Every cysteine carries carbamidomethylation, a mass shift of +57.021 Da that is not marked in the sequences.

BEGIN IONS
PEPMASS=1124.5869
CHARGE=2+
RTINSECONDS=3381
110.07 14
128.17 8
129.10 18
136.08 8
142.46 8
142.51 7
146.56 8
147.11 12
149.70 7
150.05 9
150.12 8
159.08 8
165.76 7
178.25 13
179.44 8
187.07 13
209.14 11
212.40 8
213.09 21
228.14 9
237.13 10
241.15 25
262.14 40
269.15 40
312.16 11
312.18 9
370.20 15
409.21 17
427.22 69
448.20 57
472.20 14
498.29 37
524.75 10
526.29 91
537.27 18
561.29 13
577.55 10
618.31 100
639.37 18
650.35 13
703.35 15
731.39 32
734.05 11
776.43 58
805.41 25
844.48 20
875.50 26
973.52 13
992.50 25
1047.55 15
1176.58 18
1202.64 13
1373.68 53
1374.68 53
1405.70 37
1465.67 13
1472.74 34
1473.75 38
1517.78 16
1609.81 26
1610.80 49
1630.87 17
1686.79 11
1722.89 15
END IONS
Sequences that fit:
#1 [+26.0157]-IETGVIHVGDEVELLGLGEDK (fairly confident, 85%)
Modifications: an acetaldehyde adduct on the N-terminus; Calculated mass: 2247.1634 Da; Error: -1.9 ppm; Species: Prevotella intermedia; Measured neutral mass: 2247.159 Da; Residues the ladder does not order: I1-E2, G9-D10, G18-E19
Ion assignments: 618.31 y6, 526.29 b5, 427.22 b4, 776.43 b7, 448.20 y4, 1374.68 y13 isotope, 1373.68 y13, 1610.80 y15 isotope, 269.15 b2, 262.14 y2, 1473.75 y14 isotope, 498.29 a5, 1472.74 y14, 731.39 y7, 875.50 b8, 1609.81 y15, 805.41 y15++, 241.15 a2, 844.48 y8, 1176.58 b11, 129.10 y1-H2O, 639.37 b6, 1630.87 b15, 409.21 b4-H2O, 1517.78 b14, 1722.89 y16, 370.20 b3, 1047.55 b10, 110.07 immonium H, 187.07 GE internal, 561.29 y5, 973.52 y9, 147.11 y1, 209.14 HV-CO internal, 237.13 HV internal, 228.14 GLG internal, 159.08 TG internal

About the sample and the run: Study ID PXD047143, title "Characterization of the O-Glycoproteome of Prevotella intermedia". Derived from Prevotella intermedia ATCC 25611 = DSM 20706. Experimental condition: strain: ATCC 25611. The proteins were cleaved with trypsin. Instrument of acquisition: Orbitrap Fusion Lumos.